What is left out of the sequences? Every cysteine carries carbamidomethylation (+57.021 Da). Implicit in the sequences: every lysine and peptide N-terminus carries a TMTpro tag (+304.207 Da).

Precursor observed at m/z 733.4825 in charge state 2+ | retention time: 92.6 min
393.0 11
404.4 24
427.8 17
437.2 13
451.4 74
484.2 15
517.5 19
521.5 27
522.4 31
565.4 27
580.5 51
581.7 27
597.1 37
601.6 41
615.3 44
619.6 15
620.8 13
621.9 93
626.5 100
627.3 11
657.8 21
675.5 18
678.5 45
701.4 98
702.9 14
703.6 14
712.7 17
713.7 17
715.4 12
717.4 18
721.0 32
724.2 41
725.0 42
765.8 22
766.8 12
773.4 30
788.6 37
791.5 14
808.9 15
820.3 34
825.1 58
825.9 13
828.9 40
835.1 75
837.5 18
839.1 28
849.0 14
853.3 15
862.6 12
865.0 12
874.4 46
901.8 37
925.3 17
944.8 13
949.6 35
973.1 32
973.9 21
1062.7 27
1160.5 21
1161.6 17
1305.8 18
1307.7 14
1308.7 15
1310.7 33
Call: VLSAIINK, probability 99%
Molecular formula: C55[13C]14H122N12[15N]4O17
Monoisotopic mass: 1464.9525 Da
Error: -1.4 ppm
Backbone bonds with an ion: 7 of 7
Organism: Homo sapiens
Explained peaks:
* 404.4 = b1
* 451.4 = y1
* 517.5 = b2
* 565.4 = y2
* 675.5 = b4
* 678.5 = y3
* 788.6 = b5
* 791.5 = y4
* 862.6 = y5
* 901.8 = b6
* 949.6 = y6
* 1062.7 = y7

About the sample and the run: Derived from Homo sapiens. Sample conditions: material: cultured cells; health: pancreatic ductal adenocarcinoma (KRAS mutant); extract: total peptides (global proteome); multiplexed conditions: SCH772984 1 uM vs vehicle (DMSO), 1 h and 24 h; fraction: 15. The protease used was trypsin. Spectra were recorded on Orbitrap Fusion Lumos using CID fragmentation. Fragment masses are of low resolution, good to about 0.5 m/z.